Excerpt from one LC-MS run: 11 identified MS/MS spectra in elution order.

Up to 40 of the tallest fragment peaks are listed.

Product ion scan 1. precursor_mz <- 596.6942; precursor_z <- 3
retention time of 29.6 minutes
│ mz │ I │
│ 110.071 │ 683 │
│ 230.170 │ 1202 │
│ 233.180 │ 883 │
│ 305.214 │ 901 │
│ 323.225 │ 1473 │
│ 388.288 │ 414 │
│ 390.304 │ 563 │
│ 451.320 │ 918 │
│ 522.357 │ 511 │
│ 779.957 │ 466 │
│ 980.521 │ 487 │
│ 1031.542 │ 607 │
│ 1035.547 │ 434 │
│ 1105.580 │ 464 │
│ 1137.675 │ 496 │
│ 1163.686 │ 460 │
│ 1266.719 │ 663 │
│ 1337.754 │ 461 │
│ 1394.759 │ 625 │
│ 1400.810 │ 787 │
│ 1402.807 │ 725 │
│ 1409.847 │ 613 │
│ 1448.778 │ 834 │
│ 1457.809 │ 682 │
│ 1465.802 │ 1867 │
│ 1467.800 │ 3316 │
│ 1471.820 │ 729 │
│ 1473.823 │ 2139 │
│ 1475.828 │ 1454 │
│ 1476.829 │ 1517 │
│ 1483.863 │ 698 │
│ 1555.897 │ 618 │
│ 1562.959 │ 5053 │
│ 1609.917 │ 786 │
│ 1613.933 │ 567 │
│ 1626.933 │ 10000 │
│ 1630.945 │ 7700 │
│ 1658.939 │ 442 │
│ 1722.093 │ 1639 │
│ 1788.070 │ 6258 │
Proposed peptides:
* (tmtpro)-AK(tmtpro)AEEEAK(tmtpro) (high, 90%)
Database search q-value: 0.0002
Identified fragments: 451.32 (y1), 522.36 (y2), 980.52 (y6), 1137.68 (b5), 1266.72 (b6), 1337.75 (b7), 1788.07 (parent), 305.21 (tag ion)

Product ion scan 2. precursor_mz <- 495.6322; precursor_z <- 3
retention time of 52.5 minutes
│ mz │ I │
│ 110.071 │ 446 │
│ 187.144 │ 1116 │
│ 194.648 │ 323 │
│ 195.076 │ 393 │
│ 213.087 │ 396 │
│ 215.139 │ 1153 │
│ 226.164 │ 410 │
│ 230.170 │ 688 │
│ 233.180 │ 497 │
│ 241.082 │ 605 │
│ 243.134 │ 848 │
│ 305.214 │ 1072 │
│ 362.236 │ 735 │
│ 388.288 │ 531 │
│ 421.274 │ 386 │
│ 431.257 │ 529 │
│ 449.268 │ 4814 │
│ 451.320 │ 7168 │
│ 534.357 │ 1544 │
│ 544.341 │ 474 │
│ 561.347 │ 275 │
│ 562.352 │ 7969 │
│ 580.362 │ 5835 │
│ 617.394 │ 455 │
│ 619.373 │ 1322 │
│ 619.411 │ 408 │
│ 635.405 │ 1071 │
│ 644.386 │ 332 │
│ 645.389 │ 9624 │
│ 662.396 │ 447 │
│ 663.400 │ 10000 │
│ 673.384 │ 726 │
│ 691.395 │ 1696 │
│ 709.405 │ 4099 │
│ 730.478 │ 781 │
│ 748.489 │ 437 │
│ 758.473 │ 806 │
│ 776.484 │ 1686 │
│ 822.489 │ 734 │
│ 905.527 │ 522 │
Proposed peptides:
* (tmtpro)-GSLTLEEK(tmtpro) (very high, 99%)
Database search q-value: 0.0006
Identified fragments: 451.32 (y1), 226.16 (y1(2+)), 580.36 (y2), 709.41 (y3), 822.49 (y4), 362.24 (b1), 449.27 (b2), 562.35 (b3), 663.40 (b4), 776.48 (b5), 905.53 (b6), 691.40 (y3-18), 431.26 (b2-18), 544.34 (b3-18), 645.39 (b4-18), 758.47 (b5-18), 421.27 (a2), 534.36 (a3), 635.41 (a4), 748.49 (a5), 187.14 (int LT-28), 215.14 (int LT), 243.13 (int LE), 305.21 (tag ion)

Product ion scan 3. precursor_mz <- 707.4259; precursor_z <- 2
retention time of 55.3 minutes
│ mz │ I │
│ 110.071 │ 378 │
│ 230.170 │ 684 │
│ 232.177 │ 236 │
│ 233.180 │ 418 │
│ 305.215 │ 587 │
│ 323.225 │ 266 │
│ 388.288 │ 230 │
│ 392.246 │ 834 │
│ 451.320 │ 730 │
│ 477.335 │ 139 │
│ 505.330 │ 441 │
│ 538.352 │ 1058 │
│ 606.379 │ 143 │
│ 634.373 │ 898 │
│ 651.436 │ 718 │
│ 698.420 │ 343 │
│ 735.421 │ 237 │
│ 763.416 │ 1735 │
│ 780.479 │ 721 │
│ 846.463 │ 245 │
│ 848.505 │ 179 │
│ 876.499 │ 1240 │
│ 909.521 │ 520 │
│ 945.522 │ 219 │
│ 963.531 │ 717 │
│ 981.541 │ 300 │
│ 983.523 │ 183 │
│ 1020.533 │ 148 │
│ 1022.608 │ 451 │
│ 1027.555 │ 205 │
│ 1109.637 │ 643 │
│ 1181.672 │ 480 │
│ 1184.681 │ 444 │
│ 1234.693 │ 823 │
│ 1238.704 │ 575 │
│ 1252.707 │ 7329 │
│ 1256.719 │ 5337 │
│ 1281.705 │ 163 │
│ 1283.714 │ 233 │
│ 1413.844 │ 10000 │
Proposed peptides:
* (tmtpro)-SLEELSK(tmtpro) (very high, 99%)
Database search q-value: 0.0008
Identified fragments: 451.32 (y1), 538.35 (y2), 651.44 (y3), 780.48 (y4), 909.52 (y5), 1022.61 (y6), 392.25 (b1), 505.33 (b2), 634.37 (b3), 763.42 (b4), 876.50 (b5), 963.53 (b6), 945.52 (b6-18), 477.34 (a2), 606.38 (a3), 735.42 (a4), 848.51 (a5), 698.42 (parent-18(2+)), 1413.84 (parent), 305.22 (tag ion)

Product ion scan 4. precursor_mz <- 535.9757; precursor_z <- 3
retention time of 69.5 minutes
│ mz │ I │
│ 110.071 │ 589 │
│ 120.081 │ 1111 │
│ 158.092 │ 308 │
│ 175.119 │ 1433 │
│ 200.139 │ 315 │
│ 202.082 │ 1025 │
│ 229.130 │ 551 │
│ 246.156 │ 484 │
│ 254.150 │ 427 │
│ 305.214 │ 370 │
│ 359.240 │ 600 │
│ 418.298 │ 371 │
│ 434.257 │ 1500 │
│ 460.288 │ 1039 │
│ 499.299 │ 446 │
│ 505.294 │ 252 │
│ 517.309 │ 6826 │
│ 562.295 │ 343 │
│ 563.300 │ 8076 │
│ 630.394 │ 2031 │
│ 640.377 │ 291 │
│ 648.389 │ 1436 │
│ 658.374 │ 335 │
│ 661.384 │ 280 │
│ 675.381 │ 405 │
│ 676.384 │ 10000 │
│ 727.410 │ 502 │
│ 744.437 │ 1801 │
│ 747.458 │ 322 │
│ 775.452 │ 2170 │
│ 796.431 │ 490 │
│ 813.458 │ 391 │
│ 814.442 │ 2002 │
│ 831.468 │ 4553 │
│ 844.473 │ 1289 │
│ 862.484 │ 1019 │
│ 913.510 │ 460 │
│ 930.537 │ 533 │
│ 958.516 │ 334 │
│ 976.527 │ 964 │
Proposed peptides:
* (tmtpro)-EELVSNLGTIAR (very high, 99%)
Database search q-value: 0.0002
Identified fragments: 175.12 (y1), 246.16 (y2), 359.24 (y3), 460.29 (y4), 517.31 (y5), 630.39 (y6), 744.44 (y7), 831.47 (y8), 930.54 (y9), 434.26 (b1), 563.30 (b2), 676.38 (b3), 775.45 (b4), 862.48 (b5), 976.53 (b6), 158.09 (y1-17), 229.13 (y2-17), 499.30 (y5-18), 727.41 (y7-17), 813.46 (y8-18), 814.44 (y8-17), 913.51 (y9-17), 658.37 (b3-18), 844.47 (b5-18), 958.52 (b6-18), 648.39 (a3), 747.46 (a4), 202.08 (int SN), 305.21 (tag ion)

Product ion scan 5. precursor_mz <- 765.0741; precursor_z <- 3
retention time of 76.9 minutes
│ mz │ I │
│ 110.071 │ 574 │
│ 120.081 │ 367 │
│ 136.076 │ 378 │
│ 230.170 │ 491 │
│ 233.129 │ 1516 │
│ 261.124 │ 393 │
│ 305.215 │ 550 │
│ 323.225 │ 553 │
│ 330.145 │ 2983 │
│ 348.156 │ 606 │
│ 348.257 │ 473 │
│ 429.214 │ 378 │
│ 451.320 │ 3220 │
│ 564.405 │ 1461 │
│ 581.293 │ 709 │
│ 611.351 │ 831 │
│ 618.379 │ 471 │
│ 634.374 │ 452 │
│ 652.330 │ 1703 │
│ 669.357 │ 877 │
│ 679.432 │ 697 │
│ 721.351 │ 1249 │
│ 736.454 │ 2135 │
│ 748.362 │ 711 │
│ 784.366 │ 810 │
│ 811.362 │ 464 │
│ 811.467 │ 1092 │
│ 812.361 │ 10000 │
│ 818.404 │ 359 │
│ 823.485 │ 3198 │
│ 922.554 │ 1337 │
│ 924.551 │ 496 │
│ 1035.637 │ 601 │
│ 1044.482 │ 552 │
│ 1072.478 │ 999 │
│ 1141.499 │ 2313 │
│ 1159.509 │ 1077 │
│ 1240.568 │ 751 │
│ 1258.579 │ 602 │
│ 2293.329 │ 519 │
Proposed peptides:
* (tmtpro)-EM(ox)AC(cam)PYSVLVSGDIK(tmtpro) (very high, 99%)
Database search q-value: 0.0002
Identified fragments: 451.32 (y1), 564.41 (y2), 679.43 (y3), 736.45 (y4), 823.49 (y5), 922.55 (y6), 1035.64 (y7), 581.29 (b2), 652.33 (b3), 812.36 (b4), 1072.48 (b6), 1159.51 (b7), 1258.58 (b8), 748.36 (b4-64), 1141.50 (b7-18), 1240.57 (b8-18), 784.37 (a4), 1044.48 (a6), 233.13 (int PY-28), 261.12 (int PY), 330.15 (int PYS-18), 348.16 (int PYS), 136.08 (imm. Y), 305.22 (tag ion)

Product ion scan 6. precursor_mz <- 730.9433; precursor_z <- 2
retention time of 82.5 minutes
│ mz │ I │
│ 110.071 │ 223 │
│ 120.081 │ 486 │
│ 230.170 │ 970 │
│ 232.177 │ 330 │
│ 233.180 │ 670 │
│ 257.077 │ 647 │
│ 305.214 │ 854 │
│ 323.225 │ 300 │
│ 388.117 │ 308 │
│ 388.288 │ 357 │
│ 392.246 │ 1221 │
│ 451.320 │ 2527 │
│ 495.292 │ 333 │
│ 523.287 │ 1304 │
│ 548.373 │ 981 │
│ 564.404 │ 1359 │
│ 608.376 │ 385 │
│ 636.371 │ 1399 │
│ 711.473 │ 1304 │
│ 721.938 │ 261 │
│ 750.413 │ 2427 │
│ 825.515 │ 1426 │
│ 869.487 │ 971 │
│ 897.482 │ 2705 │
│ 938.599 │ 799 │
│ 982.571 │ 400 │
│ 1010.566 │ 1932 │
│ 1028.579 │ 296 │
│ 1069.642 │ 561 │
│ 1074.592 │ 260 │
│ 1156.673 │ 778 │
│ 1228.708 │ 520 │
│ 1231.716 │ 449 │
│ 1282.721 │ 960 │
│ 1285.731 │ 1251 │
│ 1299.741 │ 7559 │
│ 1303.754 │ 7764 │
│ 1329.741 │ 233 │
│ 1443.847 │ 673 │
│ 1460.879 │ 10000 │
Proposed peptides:
* (tmtpro)-SMLNFLK(tmtpro) (very high, 99%)
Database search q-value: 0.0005
Identified fragments: 451.32 (y1), 564.40 (y2), 711.47 (y3), 825.52 (y4), 938.60 (y5), 1069.64 (y6), 392.25 (b1), 523.29 (b2), 636.37 (b3), 750.41 (b4), 897.48 (b5), 1010.57 (b6), 495.29 (a2), 608.38 (a3), 869.49 (a5), 982.57 (a6), 721.94 (parent-18(2+)), 1460.88 (parent), 120.08 (imm. F), 305.21 (tag ion)

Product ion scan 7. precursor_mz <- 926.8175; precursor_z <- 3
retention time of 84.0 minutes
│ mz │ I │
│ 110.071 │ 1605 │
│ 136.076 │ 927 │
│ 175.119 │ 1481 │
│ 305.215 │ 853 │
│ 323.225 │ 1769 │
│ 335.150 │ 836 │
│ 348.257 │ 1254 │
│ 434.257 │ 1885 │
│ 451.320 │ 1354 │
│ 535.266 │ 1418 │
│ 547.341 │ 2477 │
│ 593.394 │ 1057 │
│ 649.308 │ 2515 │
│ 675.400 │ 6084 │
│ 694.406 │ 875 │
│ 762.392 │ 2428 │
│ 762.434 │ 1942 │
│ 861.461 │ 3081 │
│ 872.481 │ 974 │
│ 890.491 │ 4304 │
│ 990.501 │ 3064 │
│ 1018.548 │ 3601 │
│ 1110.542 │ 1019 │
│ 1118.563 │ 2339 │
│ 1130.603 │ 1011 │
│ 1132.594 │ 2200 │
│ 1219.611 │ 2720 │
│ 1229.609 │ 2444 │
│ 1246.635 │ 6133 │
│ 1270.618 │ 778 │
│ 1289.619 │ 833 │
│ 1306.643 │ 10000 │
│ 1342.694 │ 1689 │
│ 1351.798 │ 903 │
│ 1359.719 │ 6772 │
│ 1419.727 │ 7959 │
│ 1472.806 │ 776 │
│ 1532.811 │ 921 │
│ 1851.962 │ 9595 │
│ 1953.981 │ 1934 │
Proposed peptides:
* (tmtpro)-ELQSQQNNIISTQEVLNSLC(cam)R (very high, 99%)
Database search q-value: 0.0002
Identified fragments: 175.12 (y1), 335.15 (y2), 535.27 (y4), 649.31 (y5), 762.39 (y6), 861.46 (y7), 990.50 (y8), 1118.56 (y9), 1219.61 (y10), 1306.64 (y11), 1419.73 (y12), 1532.81 (y13), 434.26 (b1), 547.34 (b2), 675.40 (b3), 762.43 (b4), 890.49 (b5), 1018.55 (b6), 1132.59 (b7), 1246.64 (b8), 1359.72 (b9), 1472.81 (b10), 1289.62 (y11-17), 872.48 (b5-18), 1229.61 (b8-17), 1342.69 (b9-17), 305.22 (tag ion)

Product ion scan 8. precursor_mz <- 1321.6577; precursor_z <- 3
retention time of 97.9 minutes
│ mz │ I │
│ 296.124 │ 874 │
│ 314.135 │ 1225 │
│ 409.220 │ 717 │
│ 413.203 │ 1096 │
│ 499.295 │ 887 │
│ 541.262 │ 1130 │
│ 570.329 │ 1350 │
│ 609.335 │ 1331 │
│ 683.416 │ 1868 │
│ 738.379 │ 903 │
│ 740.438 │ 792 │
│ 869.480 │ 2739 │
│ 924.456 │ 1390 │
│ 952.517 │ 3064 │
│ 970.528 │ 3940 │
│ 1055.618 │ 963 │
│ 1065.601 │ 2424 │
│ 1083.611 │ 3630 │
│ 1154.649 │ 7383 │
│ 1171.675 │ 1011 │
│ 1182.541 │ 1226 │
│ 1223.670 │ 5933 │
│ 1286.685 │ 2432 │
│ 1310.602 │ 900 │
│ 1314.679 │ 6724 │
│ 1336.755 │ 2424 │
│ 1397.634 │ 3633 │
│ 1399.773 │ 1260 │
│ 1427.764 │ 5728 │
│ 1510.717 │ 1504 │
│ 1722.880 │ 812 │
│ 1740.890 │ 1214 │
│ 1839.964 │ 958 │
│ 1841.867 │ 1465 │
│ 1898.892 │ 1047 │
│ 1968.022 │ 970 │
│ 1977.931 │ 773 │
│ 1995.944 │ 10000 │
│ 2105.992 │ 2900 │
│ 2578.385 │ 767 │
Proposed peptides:
* (tmtpro)-GHALGETLAC(cam)LPSEVQPGPSFLSQEEWESLFSR (very high, 99%)
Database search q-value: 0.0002
Identified fragments: 409.22 (y3), 609.34 (y5), 738.38 (y6), 924.46 (y7), 1182.54 (y9), 1310.60 (y10), 1397.63 (y11), 1510.72 (y12), 1841.87 (y15), 1898.89 (y16), 1995.94 (y17), 499.30 (b2), 570.33 (b3), 683.42 (b4), 740.44 (b5), 869.48 (b6), 970.53 (b7), 1083.61 (b8), 1154.65 (b9), 1314.68 (b10), 1427.76 (b11), 1740.89 (b14), 1839.96 (b15), 1968.02 (b16), 1977.93 (y17-18), 2105.99 (y18-18), 952.52 (b7-18), 1065.60 (b8-18), 1722.88 (b14-18), 1055.62 (a8), 1286.69 (a10), 1399.77 (a11), 296.12 (int PSE-18), 314.14 (int PSE), 413.20 (int PSEV), 541.26 (int PSEVQ)

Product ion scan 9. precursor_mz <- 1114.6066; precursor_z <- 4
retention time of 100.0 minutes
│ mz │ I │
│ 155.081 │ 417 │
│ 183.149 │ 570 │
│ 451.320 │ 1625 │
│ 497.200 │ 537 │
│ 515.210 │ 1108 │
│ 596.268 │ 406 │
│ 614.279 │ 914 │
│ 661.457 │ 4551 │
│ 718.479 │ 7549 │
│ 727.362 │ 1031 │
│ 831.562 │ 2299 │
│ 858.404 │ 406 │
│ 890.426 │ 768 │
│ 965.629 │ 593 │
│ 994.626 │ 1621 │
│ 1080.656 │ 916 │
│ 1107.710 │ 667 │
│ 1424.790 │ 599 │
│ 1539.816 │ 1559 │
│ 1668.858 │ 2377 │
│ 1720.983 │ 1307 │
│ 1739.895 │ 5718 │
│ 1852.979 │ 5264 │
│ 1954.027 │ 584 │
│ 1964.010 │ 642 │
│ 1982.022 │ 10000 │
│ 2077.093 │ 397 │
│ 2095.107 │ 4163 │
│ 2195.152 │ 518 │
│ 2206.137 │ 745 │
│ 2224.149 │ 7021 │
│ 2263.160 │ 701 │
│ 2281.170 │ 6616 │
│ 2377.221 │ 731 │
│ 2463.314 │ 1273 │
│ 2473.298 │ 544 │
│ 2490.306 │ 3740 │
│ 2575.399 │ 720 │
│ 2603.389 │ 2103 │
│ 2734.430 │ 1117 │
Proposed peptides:
* (tmtpro)-K(tmtpro)LDDQSEDEALELEGPLIMPGSGTDVLYIGPLK(tmtpro) (very high, 99%)
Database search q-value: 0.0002
Identified fragments: 451.32 (y1), 661.46 (y3), 718.48 (y4), 831.56 (y5), 994.63 (y6), 1107.71 (y7), 1720.98 (y14), 965.63 (b3), 1080.66 (b4), 1424.79 (b7), 1539.82 (b8), 1668.86 (b9), 1739.90 (b10), 1852.98 (b11), 1982.02 (b12), 2095.11 (b13), 2224.15 (b14), 2281.17 (b15), 1964.01 (b12-18), 2077.09 (b13-18), 2206.14 (b14-18), 2263.16 (b15-18), 2473.30 (b17-18), 1954.03 (a12), 155.08 (int GP), 515.21 (int PGSGTD)

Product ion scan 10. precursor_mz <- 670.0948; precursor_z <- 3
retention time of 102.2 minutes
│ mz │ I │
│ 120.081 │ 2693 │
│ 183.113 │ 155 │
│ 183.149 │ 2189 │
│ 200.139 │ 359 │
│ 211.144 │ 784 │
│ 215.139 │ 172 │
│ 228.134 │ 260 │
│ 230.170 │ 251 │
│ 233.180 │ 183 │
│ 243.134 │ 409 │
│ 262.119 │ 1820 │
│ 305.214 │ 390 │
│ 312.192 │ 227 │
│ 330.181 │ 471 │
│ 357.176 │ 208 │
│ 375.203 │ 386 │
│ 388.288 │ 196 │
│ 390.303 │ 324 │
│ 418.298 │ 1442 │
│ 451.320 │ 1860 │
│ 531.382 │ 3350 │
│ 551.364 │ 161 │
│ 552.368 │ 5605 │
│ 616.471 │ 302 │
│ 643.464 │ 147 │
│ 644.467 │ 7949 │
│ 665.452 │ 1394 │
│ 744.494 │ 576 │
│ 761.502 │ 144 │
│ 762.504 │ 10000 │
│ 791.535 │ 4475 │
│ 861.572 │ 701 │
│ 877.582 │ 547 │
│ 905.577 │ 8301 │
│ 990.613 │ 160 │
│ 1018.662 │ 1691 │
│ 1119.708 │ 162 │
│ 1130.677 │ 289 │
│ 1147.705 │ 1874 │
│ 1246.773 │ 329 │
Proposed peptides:
* (tmtpro)-ILIFNIEVPITK(tmtpro) (very high, 99%)
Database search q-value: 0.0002
Identified fragments: 451.32 (y1), 552.37 (y2), 665.45 (y3), 762.50 (y4), 861.57 (y5), 990.61 (y6), 418.30 (b1), 531.38 (b2), 644.47 (b3), 791.54 (b4), 905.58 (b5), 1018.66 (b6), 1147.71 (b7), 1246.77 (b8), 744.49 (y4-18), 1130.68 (b7-17), 390.30 (a1), 616.47 (a3), 877.58 (a5), 1119.71 (a7), 183.15 (int PI-28), 200.14 (int NI-28), 211.14 (int PI), 215.14 (int IT), 228.13 (int NI), 243.13 (int IE), 262.12 (int FN), 312.19 (int PIT), 357.18 (int NIE), 375.20 (int IFN), 120.08 (imm. F), 305.21 (tag ion)

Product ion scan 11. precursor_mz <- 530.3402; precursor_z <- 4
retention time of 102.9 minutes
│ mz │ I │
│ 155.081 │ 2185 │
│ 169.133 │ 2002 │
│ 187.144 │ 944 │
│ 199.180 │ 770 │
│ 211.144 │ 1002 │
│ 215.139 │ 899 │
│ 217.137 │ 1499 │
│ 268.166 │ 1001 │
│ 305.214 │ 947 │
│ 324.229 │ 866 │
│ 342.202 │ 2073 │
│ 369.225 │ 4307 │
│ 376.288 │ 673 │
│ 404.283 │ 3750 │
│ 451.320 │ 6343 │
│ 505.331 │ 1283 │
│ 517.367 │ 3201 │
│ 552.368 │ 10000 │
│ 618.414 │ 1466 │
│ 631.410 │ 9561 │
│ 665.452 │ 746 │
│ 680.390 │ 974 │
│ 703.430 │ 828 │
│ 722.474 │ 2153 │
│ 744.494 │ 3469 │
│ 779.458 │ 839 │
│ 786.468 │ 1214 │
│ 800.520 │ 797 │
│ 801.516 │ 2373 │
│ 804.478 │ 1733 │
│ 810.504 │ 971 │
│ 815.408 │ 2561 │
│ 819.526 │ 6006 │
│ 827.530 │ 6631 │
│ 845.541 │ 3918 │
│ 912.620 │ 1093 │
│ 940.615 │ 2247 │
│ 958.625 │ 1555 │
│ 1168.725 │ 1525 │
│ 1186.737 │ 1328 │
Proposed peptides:
* (tmtpro)-SILLSVPLLVVDNK(tmtpro) (high, 90%)
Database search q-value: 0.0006
Identified fragments: 451.32 (y1), 680.39 (y3), 779.46 (y4), 505.33 (b2), 618.41 (b3), 800.52 (b5-18), 305.21 (tag ion)

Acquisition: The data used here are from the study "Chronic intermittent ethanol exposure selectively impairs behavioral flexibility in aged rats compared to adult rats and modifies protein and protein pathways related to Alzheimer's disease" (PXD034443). Origin (species): Rattus norvegicus. Conditions of this sample: material: hippocampus; time: aged (70 weeks old at start); tmt mix: ethanol gavage and water gavage rats; fraction: 1. The proteins had been digested by trypsin. Source instrument: Q Exactive HF.